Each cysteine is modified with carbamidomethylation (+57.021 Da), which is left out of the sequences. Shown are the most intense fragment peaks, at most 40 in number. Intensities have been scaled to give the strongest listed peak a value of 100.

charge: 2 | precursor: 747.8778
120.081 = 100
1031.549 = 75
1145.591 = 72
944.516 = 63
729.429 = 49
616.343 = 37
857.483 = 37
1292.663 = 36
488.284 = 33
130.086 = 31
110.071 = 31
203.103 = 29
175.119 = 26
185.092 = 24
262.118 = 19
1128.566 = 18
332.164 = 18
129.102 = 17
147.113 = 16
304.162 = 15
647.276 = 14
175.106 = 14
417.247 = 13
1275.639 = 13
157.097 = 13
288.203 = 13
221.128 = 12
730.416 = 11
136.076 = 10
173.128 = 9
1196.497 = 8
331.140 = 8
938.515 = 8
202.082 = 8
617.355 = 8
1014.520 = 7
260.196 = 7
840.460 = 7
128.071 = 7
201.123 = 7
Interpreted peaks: {"y1 +R": 175.119, "y2 +E": 304.162, "y3 +L": 417.247, "y4 +A": 488.284, "y5 +Q": 616.343, "y6 +L": 729.429, "y7 +Q": 857.483, "y8 +S": 944.516, "y9 +S": 1031.549, "y10 +N": 1145.591, "y11 +F": 1292.663, "b2 +TT": 203.103, "y7-17": 840.460, "y9-17": 1014.520, "y10-17": 1128.566, "y11-17": 1275.639, "b2-18": 185.092, "b3-18": 332.164, "a2": 175.106, "int NS": 202.082, "int FN": 262.118, "imm F": 120.081}
Best candidate: TTFNSSQLQALER
Estimated confidence: 99%
PTMs: none
Backbone bonds with an ion: 11 of 12
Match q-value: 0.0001

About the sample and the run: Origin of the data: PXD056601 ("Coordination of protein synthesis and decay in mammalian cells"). Sample origin: Mus musculus. Proteolysis was carried out with trypsin. Fragment spectra were generated by HCD and measured on Orbitrap Exploris 480.